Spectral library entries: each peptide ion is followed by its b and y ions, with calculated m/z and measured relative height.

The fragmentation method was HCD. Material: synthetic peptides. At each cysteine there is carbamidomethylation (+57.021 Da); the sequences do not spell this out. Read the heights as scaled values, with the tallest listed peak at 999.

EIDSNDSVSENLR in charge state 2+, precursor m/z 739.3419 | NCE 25
175.119 90 y1
243.134 169 b2
288.203 68 y2
358.161 54 b3
402.246 164 y3
445.193 40 b4
517.249 20 y9++
531.289 149 y4
559.236 28 b5
560.765 37 y10++
618.321 999 y5
674.263 53 b6
674.821 33 y12++
717.389 305 y6
761.295 37 b7
804.421 437 y7
860.363 36 b8
919.448 402 y8
947.395 10 b9
1033.491 245 y9
1076.438 5 b10
1120.523 249 y10
1235.550 630 y11
1303.565 9 b12

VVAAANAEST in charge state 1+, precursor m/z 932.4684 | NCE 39
120.066 44 y1
199.144 861 b2
207.098 61 y2
270.181 999 b3
336.140 9 y3
341.218 302 b4
407.177 3 y4
412.255 75 b5
521.220 6 y5
526.298 31 b6
592.257 2 y6
597.336 39 b7

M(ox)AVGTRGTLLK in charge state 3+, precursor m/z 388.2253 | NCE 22
147.113 197 y1
187.144 7 y3++
219.080 144 b2
237.668 12 y4++
260.197 40 y2
318.148 87 b3
344.229 21 y6++
373.281 21 y3
395.697 24 b8++
423.264 999 y8++
472.798 955 y9++
474.329 34 y4
508.317 551 y10++
531.350 23 y5
790.388 13 b8
845.520 8 y8
903.472 40 b9

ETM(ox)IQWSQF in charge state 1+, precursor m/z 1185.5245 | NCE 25
294.145 136 y2
378.133 382 b3
381.177 80 y3
491.217 367 b4
567.256 289 y4
619.276 628 b5
695.315 386 y5
805.355 999 b6
808.399 103 y6
892.387 393 b7
955.434 29 y7
1020.445 225 b8

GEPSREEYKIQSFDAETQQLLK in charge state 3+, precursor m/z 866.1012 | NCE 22
147.113 311 y1
187.071 137 b2
260.197 257 y2
373.281 142 y3
501.340 128 y4
538.754 127 b9++
595.296 657 b10++
659.325 581 b11++
702.841 382 b12++
704.359 108 y12++
730.446 242 y6
760.901 175 y13++
776.376 475 b13++
785.342 333 b7
824.949 109 y14++
833.889 999 b14++
869.408 399 b15++
906.481 207 y15++
930.525 623 y8
933.929 329 b16++
948.406 225 b8
1045.552 431 y9
1048.482 94 b18++
1076.501 289 b9
1112.511 224 b19++
1169.053 288 b20++
1189.585 119 b10
1192.621 254 y10
1205.616 89 y20++
1225.595 286 b21++
1279.653 437 y11
1407.711 269 y12

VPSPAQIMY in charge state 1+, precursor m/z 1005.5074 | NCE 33
182.081 44 y1
197.128 334 b2
284.160 271 b3
313.122 128 y2
381.213 105 b4
426.206 23 y3
452.250 353 b5
554.264 67 y4
580.309 999 b6
625.301 7 y5
693.393 476 b7
722.354 340 y6
809.386 34 y7
824.433 119 b8
906.439 121 y8

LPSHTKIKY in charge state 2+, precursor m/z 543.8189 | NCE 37
182.081 999 y1
310.176 394 y2
395.235 246 y6++
438.751 172 y7++
487.277 672 y8++
664.378 276 b6
876.494 309 y7

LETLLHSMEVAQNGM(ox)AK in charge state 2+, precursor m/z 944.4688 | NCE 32
147.113 232 y1
243.134 478 b2
344.182 999 b3
457.266 270 b4
536.250 341 y5
707.409 279 b6
735.345 292 y7
834.414 233 y8
1054.524 321 b9
1153.592 367 b10
1181.529 553 y11
1318.588 477 y12

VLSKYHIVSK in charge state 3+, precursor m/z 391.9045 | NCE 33
147.113 999 y1
213.160 179 b2
234.145 728 y2
333.213 310 y3
373.713 166 y6++
437.761 205 y7++
481.277 621 y8++
537.819 311 y9++
583.356 468 y5
728.409 289 b6
746.420 540 y6

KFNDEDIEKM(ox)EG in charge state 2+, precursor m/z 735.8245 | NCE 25
276.171 184 b2
352.117 584 y3
480.212 383 y4
505.241 386 b4
633.787 418 b10++
698.308 999 b11++
722.339 270 y6
749.310 259 b6
862.394 263 b7
966.408 256 y8
991.437 508 b8
1119.532 910 b9
1195.478 228 y10

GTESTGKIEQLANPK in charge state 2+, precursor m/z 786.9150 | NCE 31
147.113 106 y1
159.076 88 b2
244.166 999 y2
288.119 30 b3
358.208 266 y3
375.151 29 b4
429.246 106 y4
520.809 26 y9++
542.330 90 y5
549.319 39 y10++
599.843 103 y11++
643.359 278 y12++
661.315 85 b7
670.388 123 y6
707.880 185 y13++
758.404 78 y14++
774.399 200 b8
799.431 312 y7
903.442 101 b9
912.515 374 y8
1031.500 69 b10
1040.610 89 y9
1097.631 350 y10
1144.584 33 b11
1198.679 122 y11
1215.622 109 b12
1285.711 90 y12
1329.664 319 b13

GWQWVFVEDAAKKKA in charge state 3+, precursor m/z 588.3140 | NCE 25
244.108 400 b2
372.167 140 b3
430.745 40 y8++
480.280 40 y9++
553.814 287 y10++
603.348 281 y11++
696.388 999 y12++
760.417 705 y13++

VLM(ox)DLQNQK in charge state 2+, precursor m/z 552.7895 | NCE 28
147.113 53 y1
213.160 372 b2
275.171 50 y2
315.682 2 y5++
360.195 70 b3
389.214 192 y3
446.713 402 y7++
475.222 83 b4
503.255 545 y8++
517.273 179 y4
588.306 45 b5
630.357 190 y5
716.365 33 b6
745.384 546 y6
830.408 11 b7
892.419 999 y7
958.466 15 b8
1005.503 90 y8